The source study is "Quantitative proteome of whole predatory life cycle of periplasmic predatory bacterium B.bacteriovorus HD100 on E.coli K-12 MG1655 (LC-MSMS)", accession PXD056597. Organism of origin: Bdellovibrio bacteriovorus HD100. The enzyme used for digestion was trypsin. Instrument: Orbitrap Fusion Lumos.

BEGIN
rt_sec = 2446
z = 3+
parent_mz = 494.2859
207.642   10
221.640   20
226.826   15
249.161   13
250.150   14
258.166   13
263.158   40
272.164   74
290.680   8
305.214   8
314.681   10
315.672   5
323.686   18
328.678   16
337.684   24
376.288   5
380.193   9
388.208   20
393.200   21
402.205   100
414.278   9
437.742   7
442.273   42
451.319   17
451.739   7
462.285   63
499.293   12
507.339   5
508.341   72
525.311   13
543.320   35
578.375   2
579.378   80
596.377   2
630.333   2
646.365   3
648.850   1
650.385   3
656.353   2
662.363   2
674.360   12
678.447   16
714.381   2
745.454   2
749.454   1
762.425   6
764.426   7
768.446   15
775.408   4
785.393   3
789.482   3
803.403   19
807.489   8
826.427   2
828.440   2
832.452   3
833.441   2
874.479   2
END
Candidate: [TMTpro]-HTMEVAGK[TMTpro] - 99%
Mods: a TMTpro tag on the N-terminus and a TMTpro tag on K8; Theoretical neutral mass: 1479.8365 Da; Precursor error: -0.4 ppm; Cleavages seen: 7 of 7; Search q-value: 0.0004; From protein: Chromosome partition protein Smc (smc, Q6MNS9); Protein positions: 1165-1172; Observed mass: 1479.836 Da; Residues whose order the peaks leave open: none
Fragment assignments: 221.64 b_1++, 263.16 b_2-H2O++, 272.16 b_2++, 305.21 whole tag, 328.68 b_3-H2O++, 337.68 b_3++, 393.20 b_4-H2O++, 402.21 b_4++, 414.28 a_1, 442.27 b_1, 451.32 y_1, 451.74 b_5++, 508.34 y_2, 525.31 b_2-H2O, 543.32 b_2, 579.38 y_3, 646.37 a_3, 656.35 b_3-H2O, 674.36 b_3, 678.45 y_4, 775.41 a_4, 785.39 b_4-H2O, 789.48 y_5-H2O, 803.40 b_4, 807.49 y_5